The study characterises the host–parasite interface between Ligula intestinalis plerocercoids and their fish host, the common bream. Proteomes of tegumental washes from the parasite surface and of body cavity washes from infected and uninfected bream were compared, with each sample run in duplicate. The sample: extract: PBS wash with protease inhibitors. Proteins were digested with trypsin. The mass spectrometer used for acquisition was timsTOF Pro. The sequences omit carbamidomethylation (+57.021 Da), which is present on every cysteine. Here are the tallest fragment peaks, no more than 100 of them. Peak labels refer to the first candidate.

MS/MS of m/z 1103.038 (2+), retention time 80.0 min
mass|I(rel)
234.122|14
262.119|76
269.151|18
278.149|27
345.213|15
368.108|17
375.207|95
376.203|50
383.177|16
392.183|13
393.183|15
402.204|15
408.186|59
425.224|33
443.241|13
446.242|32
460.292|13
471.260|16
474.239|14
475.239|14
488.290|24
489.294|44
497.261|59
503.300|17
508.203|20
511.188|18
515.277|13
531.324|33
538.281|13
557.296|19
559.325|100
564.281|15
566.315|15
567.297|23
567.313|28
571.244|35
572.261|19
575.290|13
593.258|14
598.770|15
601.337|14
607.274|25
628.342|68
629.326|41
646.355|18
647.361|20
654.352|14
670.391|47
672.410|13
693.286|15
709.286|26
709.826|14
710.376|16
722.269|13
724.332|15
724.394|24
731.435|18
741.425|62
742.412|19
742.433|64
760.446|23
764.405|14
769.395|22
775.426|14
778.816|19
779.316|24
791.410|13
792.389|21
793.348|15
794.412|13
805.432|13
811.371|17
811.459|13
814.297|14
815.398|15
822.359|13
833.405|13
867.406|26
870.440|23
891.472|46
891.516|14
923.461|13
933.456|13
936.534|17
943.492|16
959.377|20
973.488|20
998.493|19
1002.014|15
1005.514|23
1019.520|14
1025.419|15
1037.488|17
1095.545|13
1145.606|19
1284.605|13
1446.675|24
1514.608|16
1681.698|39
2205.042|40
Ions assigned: y2 = 278.149; y3 = 425.224; y5 = 567.297; y7 = 794.412; y8 = 891.472; y9 = 1005.514; y12 = 1446.675; b2 = 262.119; b3 = 375.207; b4 = 488.290; b5 = 559.325; b6 = 646.355; y14-NH3^2 = 815.398; b4-NH3 = 471.260; b6-H2O = 628.342; b6-NH3 = 629.326; b7-H2O = 741.425; b7-NH3 = 742.412; b9-H2O = 1019.520; a2 = 234.122; a4 = 460.292; internal LYD = 392.183
Peptide call: FNIIASLYDYNPNLAAFMK
Chance of being right: 0.90
Close rivals: none
Elemental formula: C104H153N23O28S | Bond coverage: 12 of 18 | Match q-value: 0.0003 | Order not fixed by the main ion series: F1-N2, Y8-Y10, N13-L14, M18-K19